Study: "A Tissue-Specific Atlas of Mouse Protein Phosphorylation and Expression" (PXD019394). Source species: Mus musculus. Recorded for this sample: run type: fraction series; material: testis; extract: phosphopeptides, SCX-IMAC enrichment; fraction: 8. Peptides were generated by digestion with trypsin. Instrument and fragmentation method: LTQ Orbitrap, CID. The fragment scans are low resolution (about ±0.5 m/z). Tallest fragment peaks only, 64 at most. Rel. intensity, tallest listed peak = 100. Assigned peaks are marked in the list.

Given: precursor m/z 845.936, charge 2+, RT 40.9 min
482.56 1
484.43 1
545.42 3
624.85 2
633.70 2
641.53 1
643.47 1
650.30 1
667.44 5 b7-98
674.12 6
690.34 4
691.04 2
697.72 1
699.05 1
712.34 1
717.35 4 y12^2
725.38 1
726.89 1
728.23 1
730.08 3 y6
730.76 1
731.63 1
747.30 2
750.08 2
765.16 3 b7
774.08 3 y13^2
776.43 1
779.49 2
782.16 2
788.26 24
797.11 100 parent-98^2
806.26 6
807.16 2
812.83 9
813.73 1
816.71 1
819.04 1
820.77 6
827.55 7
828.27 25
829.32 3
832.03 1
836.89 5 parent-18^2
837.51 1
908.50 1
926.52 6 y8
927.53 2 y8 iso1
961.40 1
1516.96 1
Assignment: GSLSPRS(ph)PVSNLQLR
Posterior probability: 65%
Also possible: GSLS(ph)PRSPVSNLQLR - 30%
The doubt is over which residue is modified.
Source protein: Protein AF-10 (Mllt10, O54826)
Position in protein: 685-699
Protein's organism: Mus musculus
Observed mass: 1689.857 Da